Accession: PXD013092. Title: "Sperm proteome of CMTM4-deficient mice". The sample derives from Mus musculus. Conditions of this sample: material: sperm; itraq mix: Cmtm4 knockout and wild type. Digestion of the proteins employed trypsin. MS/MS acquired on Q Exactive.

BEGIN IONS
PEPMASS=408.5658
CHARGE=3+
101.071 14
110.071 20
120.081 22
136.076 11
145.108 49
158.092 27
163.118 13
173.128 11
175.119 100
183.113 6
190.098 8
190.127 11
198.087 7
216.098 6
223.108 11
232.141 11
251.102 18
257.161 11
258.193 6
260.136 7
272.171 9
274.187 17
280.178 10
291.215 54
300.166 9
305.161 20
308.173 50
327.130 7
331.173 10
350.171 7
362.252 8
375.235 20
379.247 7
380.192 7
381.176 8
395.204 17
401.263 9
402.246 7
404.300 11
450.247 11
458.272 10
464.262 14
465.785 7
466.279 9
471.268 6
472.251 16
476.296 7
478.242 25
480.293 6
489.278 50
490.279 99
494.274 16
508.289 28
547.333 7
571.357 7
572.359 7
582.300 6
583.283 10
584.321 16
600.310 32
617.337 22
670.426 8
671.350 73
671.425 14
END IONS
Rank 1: (+144.10)-YVTVQNTVR 99%
Calculated monoisotopic mass: 1222.6792 Da
Mass error: -2.9 ppm
Matched intensity: 52%
Cleavages seen: 7 of 8
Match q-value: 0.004
Observed mass: 1222.676 Da
Order not shown by the fragments: V2-T3
Ions assigned: 101.071 -> immonium Q; 136.076 -> immonium Y; 145.108 -> whole tag; 158.092 -> y1-17; 175.119 -> y1; 198.087 -> internal NT-18; 216.098 -> internal NT; 257.161 -> y2-17; 274.187 -> y2; 280.178 -> a1; 300.166 -> y5-18(2+); 308.173 -> b1; 375.235 -> y3; 379.247 -> a2; 450.247 -> y8-17(2+); 471.268 -> y4-18; 472.251 -> y4-17; 480.293 -> a3; 489.278 -> y4; 490.279 -> b3-18; 508.289 -> b3; 600.310 -> y5-17; 617.337 -> y5